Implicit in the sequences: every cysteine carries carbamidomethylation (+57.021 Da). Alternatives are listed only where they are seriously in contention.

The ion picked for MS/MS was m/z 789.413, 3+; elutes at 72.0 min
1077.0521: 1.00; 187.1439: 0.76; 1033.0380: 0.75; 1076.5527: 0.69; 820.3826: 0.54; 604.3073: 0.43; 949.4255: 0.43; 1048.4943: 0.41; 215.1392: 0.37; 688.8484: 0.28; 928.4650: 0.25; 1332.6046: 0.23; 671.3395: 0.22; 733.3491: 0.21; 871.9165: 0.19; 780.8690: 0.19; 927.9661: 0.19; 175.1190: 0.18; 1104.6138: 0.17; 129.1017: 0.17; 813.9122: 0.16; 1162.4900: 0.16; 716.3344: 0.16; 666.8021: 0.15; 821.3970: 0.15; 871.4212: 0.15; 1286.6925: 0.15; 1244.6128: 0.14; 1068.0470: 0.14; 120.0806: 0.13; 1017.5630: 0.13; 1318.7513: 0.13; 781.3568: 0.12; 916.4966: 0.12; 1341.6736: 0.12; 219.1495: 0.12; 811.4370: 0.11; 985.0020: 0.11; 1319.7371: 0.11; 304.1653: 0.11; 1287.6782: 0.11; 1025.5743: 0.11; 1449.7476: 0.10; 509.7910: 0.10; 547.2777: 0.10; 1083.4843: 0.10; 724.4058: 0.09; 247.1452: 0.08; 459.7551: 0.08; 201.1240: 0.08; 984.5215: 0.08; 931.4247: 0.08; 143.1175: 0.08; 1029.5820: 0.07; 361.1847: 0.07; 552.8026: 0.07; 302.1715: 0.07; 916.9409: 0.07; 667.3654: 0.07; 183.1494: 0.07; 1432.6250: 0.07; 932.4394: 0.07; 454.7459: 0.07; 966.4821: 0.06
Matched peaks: y1 +R 175.12; y2 +E 304.17; y3 +G 361.18; y5 +SV 547.28; y6 +G 604.31; y7 +E 733.35; y8 +S 820.38; y9 +E 949.43; y10 +V 1048.49; y12 +PV 1244.61; y13 +P 1341.67; y13(2+) 671.34; y15(2+) +RE 813.91; y16(2+) +D 871.42; y17(2+) +L 927.97; y18(2+) +L 984.52; y19(2+) +P 1033.04; y20(2+) +S 1076.55; b2 +TL 215.14; b3 +S 302.17; b9 1025.57; b12 +PPV 1318.75; y7-17 716.33; y9-18 931.42; y20-17(2+) 1068.05; b10-18 1104.61; b10-18(2+) 552.80; a2 187.14; int. LS 201.12; int. PLLDRE 724.41; y16(2+) 13C 871.92; y17(2+) 13C 928.47; y20(2+) 13C 1077.05
Proposed peptides:
1. TLSPLLDREPPVVESEGSVGER (confidence 0.99)
PTMs: none; Calculated monoisotopic mass: 2365.2125 Da; Share of listed intensity explained: 70%; Bonds covered: 17 of 21; Protein's organism: Toxoplasma gondii; Order not shown by the fragments: T1-L2, R8-E9, P11-V12, S18-V19

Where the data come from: The sample comes from Toxoplasma gondii ME49. Sample details: strain: ME49; extract: in-gel tryptic digest. Enzyme used for proteolysis: trypsin. Recorded on Orbitrap Eclipse.